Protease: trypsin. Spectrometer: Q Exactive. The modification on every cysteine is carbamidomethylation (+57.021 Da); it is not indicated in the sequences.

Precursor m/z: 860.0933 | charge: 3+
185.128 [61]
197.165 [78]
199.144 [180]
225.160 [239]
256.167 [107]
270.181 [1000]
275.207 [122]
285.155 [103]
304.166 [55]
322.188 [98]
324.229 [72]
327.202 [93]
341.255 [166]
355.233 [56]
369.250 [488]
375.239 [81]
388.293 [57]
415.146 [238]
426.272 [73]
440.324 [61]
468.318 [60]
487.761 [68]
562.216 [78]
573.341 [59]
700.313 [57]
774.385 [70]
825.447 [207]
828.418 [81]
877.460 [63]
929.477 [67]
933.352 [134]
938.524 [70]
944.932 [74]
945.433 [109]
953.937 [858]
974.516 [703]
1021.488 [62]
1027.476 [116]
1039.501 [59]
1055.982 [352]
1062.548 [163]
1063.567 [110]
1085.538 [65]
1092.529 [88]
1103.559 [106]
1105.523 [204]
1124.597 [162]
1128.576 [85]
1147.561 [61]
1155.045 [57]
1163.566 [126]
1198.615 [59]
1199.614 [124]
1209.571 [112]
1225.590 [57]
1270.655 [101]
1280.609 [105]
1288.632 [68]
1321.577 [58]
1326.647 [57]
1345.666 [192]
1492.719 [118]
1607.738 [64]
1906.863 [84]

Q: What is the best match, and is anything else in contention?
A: GLVVVGFPSN[+0.9840]DFGGQEPGSSEEIKK, probable

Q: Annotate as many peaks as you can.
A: 275.207 -> y2, 388.293 -> y3, 877.460 -> y8, 974.516 -> y9, 487.761 -> y9++, 1103.559 -> y10, 1288.632 -> y12, 1345.666 -> y13, 1492.719 -> y14, 1607.738 -> y15, 1906.863 -> y18, 953.937 -> y18++, 1027.476 -> y19++, 1055.982 -> y20++, 1105.523 -> y21++, 1155.045 -> y22++, 270.181 -> b3, 369.250 -> b4, 468.318 -> b5, 1085.538 -> y10-H2O, 944.932 -> y18-H2O++, 945.433 -> y18-NH3++, 341.255 -> a4, 440.324 -> a5, 199.144 -> int. VV, 256.167 -> int. VVG, 304.166 -> int. VGF, 355.233 -> int. VVVG, 415.146 -> int. PSN[+0.9840]D, 562.216 -> int. PSN[+0.9840]DF